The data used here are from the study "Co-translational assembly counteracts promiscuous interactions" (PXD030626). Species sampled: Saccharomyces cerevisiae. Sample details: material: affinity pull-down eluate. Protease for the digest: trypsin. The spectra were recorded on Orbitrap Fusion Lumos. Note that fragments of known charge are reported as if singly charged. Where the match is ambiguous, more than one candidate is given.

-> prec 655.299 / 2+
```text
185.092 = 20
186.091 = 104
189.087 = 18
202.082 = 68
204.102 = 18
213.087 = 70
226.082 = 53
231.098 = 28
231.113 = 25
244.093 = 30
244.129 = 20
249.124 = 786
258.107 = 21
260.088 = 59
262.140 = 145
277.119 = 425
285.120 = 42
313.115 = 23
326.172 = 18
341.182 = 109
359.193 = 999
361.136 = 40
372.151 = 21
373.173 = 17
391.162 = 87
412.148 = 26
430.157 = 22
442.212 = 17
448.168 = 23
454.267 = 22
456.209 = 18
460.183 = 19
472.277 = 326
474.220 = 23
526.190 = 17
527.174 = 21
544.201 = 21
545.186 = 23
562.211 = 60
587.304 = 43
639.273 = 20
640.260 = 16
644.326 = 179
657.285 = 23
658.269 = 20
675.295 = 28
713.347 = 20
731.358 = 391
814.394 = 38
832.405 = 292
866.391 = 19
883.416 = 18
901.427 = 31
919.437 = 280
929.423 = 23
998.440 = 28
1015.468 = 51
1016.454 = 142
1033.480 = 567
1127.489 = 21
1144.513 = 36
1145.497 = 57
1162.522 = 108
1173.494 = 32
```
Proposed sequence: FENSTSGDLPDK
Chance of being right: 0.99
Modifications: none | Chemical formula: C55H84N14O23 | Theoretical neutral mass: 1308.5834 Da | Share of listed intensity explained: 87% | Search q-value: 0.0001 | Protein: Coatomer subunit gamma (SEC21, P32074) | Location: 9-20 | Neutral mass: 1308.583 Da | Stretches of unproven order: D11-K12
Fragment annotation: int PD-CO = 185.092; int ST = 189.087; int NS = 202.082; int PD = 213.087; int EN-H2O = 226.082; int EN = 244.093; y2-H2O = 244.129; a2 = 249.124; int SGD = 260.088; y2 = 262.140; b2 = 277.119; int DLP = 326.172; y3-H2O = 341.182; y3 = 359.193; int TSGD = 361.136; int SGDL = 373.173; b3 = 391.162; y4-H2O = 454.267; b4-H2O = 460.183; y4 = 472.277; b5-NH3 = 562.211; y5 = 587.304; y6 = 644.326; y7-H2O = 713.347; y7 = 731.358; y8-H2O = 814.394; y8 = 832.405; y9-H2O = 901.427; y9 = 919.437; y10-H2O = 1015.468; y10-NH3 = 1016.454; y10 = 1033.480; y11-H2O = 1144.513; y11 = 1162.522